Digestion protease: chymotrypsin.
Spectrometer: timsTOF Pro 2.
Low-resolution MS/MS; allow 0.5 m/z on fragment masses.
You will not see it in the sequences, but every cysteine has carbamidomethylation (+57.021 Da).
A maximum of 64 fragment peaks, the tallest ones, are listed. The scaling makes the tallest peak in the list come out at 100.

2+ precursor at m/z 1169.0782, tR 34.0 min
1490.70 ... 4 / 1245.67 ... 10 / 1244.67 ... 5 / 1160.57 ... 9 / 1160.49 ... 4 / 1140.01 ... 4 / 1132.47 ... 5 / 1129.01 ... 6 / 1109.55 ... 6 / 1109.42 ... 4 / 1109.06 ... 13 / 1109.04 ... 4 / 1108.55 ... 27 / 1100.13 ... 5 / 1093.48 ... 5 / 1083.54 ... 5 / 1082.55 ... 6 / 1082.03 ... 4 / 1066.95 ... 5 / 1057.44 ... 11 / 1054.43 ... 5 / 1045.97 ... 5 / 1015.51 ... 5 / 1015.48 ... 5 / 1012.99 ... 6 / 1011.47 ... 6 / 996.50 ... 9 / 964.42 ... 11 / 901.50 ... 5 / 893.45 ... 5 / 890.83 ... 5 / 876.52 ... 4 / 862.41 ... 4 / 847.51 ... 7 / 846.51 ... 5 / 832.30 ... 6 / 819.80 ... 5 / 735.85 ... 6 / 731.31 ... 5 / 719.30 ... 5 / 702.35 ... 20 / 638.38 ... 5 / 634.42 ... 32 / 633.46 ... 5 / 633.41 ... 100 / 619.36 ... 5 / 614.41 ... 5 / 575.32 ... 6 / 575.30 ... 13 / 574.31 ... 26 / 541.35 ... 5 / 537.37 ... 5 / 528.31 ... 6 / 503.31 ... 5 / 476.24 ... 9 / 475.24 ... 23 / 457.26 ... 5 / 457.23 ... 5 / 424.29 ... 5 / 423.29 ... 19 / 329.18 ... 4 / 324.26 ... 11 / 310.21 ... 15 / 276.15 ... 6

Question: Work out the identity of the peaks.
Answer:
  310.21 y2 +KY
  423.29 y3 +L
  633.41 y5 +PI
  846.51 y8 +GGV
  1244.67 y12
  996.50 y18 2+
  1082.03 y20 2+ +TA
  276.15 b3 +SST
  475.24 b5 +AQ
  574.31 b6 +V
  702.35 b7 +Q
  964.42 b9 +FD
  1093.48 b10 +E
  329.18 b4-H2O
  457.23 b5-H2O
  424.29 y3 M+1
  476.24 b5 M+1
  575.30 b6 M+1

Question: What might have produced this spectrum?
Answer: SSTAQVQFDEPEATGGVPILKY (almost certain, 99%)